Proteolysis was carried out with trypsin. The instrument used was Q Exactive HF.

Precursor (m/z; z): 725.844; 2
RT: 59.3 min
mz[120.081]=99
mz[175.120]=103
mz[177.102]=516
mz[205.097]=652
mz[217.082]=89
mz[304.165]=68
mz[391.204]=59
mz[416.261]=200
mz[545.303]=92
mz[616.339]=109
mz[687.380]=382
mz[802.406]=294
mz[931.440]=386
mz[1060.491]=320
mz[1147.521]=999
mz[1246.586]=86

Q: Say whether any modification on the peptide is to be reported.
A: None to report.

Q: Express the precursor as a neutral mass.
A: Mass (neutral) 1449.673 Da, computed as (m/z − 1.00728) × 2.

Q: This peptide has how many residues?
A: Number of residues: 13.

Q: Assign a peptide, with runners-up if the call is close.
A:
  GFVSEEDAAELQR | 0.99

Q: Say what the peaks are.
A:
  1147.521 y10
  205.097 b2
  177.102 a2
  931.440 y8
  687.380 y6
  1060.491 y9
  802.406 y7
  416.261 y3
  616.339 y5
  175.120 y1
  120.081 F immonium
  545.303 y4
  217.082 internal-SE
  1246.586 y11
  304.165 b3

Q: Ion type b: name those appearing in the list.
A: b2 and b3.